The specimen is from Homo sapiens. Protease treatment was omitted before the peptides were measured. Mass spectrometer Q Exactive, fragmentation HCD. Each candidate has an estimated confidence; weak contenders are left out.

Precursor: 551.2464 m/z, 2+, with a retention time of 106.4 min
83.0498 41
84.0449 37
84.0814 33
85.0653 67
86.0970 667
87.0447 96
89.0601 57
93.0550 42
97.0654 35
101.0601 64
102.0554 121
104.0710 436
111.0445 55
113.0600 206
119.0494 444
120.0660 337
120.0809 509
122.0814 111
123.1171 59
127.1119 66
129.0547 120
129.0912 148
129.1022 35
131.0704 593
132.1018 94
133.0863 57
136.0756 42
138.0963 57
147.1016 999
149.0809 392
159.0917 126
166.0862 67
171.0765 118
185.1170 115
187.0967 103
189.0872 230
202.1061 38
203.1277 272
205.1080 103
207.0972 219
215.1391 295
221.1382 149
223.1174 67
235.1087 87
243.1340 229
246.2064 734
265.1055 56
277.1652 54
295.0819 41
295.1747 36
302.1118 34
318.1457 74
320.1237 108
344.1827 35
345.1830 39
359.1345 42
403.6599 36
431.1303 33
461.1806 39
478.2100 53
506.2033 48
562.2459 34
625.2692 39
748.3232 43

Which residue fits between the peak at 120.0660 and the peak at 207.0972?
That is a gap of 87.0312, so it matches serine (S) (residue mass 87.0320).

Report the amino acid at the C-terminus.
Threonine (T).

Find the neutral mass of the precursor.
1100.478 Da, i.e. (m/z − 1.00728) × 2.

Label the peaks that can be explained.
y1 = 120.0660 | y2 = 207.0972 | b2 = 243.1340 | b6 = 748.3232 | y1-18 = 102.0554 | y2-18 = 189.0872 | a2 = 215.1391 | internal DGF = 320.1237 | internal WDG = 359.1345 | internal WDGF = 506.2033 | Imm-E-18 = 84.0449 | Imm-L/I = 86.0970 | Imm-F = 120.0809 | Imm-W = 159.0917

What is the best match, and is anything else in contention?
LEWDGFFST
Conf.: 0.95

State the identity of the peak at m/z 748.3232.
The peak at m/z 748.3232 is assigned to b6, which represents the first 6 residues (LEWDGF), charge 1+.

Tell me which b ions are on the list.
b2 and b6.

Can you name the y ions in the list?
y1 and y2.